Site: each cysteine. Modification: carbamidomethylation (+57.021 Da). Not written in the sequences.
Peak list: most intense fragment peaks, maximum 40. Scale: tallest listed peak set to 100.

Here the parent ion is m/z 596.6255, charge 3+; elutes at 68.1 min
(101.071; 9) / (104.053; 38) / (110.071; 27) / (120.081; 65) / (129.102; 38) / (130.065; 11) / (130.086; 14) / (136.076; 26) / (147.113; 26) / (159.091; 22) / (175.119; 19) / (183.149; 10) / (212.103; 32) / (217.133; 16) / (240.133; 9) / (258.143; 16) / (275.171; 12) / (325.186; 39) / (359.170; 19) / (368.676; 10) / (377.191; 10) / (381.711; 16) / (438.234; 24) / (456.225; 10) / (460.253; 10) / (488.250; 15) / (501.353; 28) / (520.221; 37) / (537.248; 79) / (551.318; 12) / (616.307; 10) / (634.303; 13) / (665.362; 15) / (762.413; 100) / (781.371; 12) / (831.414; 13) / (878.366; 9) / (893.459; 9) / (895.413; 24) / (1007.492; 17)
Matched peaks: y1 at 147.11, y2 at 275.17, y3 at 438.23, y4 at 551.32, y5 at 665.36, y6 at 762.41, y6²⁺ at 381.71, y7 at 893.46, y8 at 1007.49, b4 at 537.25, b5 at 634.30, b6 at 781.37, b7 at 895.41, y1-H2O at 129.10, y1-NH3 at 130.09, y2-NH3 at 258.14, b4-NH3 at 520.22, b7-CH4SO at 831.41, internal NP at 212.10, internal PNL at 325.19, internal NPF at 359.17, internal MPNL at 456.23, internal PNLY at 488.25, internal PNLYQ at 616.31, imm Q at 101.07, imm M at 104.05, imm F at 120.08, imm Y at 136.08
Assignment: KFM(+15.99)NPFNMPNLYQK
Confidence: high
Monoisotopic mass: 1786.8535 Da
Precursor error: +0.7 ppm
Intensity explained: 80%
Bond coverage: 10 of 13
Taxon: Homo sapiens
Observed mass: 1786.855 Da
Order not shown by the fragments: K1-N4

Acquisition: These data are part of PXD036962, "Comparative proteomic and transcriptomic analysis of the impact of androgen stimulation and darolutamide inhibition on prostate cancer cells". This one is from Homo sapiens. Conditions of this sample: strain: VCaP; material: prostate cancer cell line. Cleaved with trypsin. Setup: Q Exactive Plus, HCD.